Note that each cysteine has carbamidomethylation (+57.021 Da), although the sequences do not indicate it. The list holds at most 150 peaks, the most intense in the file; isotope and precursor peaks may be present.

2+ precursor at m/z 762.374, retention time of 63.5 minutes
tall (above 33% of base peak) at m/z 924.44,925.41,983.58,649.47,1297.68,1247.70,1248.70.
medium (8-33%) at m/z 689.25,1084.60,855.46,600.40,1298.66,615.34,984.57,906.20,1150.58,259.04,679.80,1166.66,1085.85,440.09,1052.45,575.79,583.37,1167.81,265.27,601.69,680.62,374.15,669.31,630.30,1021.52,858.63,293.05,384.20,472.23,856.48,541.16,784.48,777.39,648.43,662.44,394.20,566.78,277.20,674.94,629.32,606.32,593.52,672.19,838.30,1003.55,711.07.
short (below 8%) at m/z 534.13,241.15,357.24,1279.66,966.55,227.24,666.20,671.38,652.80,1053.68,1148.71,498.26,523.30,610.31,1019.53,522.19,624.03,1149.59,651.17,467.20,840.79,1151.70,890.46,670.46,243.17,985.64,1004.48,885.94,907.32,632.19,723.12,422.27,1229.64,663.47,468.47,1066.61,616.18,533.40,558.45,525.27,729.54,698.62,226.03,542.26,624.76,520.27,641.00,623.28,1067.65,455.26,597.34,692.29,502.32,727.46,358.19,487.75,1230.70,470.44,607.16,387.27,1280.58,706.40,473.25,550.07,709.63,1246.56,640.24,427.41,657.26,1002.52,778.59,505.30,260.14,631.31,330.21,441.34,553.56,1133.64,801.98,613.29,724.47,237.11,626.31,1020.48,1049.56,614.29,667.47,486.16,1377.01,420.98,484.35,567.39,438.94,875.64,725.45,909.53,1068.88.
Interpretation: LIMNKPSAQTYEE [near certain, 99%]
Monoisotopic mass: 1522.7337 Da | Share of listed intensity explained: 50% | Protein match: Xylulose kinase (xks1, Q9C0U6) | Position in protein: 520-532 | Neutral mass: 1522.733 Da
Peak identities: 277.20 y2, 440.09 y3, 541.16 y4, 669.31 y5, 924.44 y8, 1052.45 y9, 1166.66 y10, 1297.68 y11, 649.47 y11++, 227.24 b2, 472.23 b4, 600.40 b5, 784.48 b7, 855.46 b8, 983.58 b9, 1084.60 b10, 1247.70 b11, 689.25 b12++, 259.04 y2-H2O, 523.30 y4-H2O, 1279.66 y11-H2O, 455.26 b4-NH3, 583.37 b5-NH3, 966.55 b9-NH3, 1066.61 b10-H2O, 1229.64 b11-H2O, 330.21 a3, 473.25 b4 isotope, 542.26 y4 isotope, 670.46 y5 isotope, 856.48 b8 isotope, 925.41 y8 isotope, 984.57 b9 isotope, 1167.81 y10 isotope, 1248.70 b11 isotope, 1298.66 y11 isotope

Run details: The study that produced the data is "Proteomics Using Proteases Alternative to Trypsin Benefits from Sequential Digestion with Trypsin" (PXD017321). Species sampled: Schizosaccharomyces pombe OY26. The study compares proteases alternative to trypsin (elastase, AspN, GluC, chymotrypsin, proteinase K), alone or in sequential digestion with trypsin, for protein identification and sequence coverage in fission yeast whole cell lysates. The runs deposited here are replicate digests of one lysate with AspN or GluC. Conditions of this sample: strain: oy26; material: whole cell lysate; extract: in-gel digest with GluC. Digestion protease: Glu-C. Instrument: LTQ Orbitrap Elite, CID. Fragment masses are of low resolution, good to about 0.5 m/z.